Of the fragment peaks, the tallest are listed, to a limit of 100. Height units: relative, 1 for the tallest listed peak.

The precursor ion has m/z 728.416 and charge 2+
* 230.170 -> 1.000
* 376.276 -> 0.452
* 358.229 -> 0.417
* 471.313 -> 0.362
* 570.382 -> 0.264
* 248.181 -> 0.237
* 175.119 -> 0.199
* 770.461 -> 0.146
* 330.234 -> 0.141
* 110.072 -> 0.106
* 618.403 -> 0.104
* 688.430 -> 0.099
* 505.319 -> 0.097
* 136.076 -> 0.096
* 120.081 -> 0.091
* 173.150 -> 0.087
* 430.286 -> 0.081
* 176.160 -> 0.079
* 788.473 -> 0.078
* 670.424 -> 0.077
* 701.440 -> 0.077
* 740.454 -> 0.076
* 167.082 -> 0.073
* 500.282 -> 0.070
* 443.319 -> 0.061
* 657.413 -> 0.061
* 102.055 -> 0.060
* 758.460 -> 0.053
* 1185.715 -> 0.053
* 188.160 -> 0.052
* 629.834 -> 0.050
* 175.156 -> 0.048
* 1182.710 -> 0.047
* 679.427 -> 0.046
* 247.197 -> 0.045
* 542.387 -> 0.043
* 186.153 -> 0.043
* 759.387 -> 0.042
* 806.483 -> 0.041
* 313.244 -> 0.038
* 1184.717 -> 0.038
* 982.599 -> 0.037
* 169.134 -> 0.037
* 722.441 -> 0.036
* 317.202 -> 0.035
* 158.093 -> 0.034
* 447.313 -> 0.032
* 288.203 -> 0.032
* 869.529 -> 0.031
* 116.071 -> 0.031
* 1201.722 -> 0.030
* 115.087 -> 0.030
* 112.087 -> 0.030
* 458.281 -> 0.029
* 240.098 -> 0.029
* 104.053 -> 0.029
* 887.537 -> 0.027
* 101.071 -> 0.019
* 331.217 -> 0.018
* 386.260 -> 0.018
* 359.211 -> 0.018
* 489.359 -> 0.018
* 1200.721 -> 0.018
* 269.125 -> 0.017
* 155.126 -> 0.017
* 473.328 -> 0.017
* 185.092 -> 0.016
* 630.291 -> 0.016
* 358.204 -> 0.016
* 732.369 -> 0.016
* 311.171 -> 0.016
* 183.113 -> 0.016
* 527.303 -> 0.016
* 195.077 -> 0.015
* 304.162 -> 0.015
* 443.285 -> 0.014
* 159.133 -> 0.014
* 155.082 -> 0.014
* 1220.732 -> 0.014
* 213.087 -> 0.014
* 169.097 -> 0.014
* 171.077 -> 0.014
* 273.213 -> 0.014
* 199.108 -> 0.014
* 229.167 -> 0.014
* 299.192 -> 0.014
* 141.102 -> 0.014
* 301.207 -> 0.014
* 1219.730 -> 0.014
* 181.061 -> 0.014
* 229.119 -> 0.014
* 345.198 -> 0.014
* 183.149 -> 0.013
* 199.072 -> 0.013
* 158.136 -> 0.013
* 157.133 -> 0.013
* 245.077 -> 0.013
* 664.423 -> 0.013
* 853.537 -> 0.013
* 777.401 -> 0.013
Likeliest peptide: [+229.1629]-QLVST[+79.9663]LEK[+229.1629]
ID confidence: very strong, 98%
Other candidates: nothing close
Explained intensity: 52% | Protein's organism: Homo sapiens | Residues whose order the peaks leave open: none
Fragment ions: 101.071 -> Q immonium, 102.055 -> E immonium, 230.170 -> intact tag, 330.234 -> a1+, 358.229 -> b1+, 376.276 -> y1+, 443.319 -> a2+, 471.313 -> b2+, 505.319 -> y2+, 542.387 -> a3+, 570.382 -> b3+, 618.403 -> y3+, 657.413 -> b4+, 679.427 -> precursor-H3PO4++, 701.440 -> y4-H3PO4+, 740.454 -> b5-H3PO4+, 788.473 -> y5-H3PO4+, 853.537 -> b6-H3PO4+, 887.537 -> y6-H3PO4+

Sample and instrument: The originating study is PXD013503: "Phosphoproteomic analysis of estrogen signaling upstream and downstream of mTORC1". Organism(s): Homo sapiens. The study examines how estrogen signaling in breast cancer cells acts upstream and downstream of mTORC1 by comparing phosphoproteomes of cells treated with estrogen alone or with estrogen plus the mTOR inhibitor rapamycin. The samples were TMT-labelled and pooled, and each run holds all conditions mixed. Experimental condition: strain: MCF-7; material: cells; mixed conditions: estrogen; estrogen plus rapamycin. The instrument in this experiment was Q Exactive.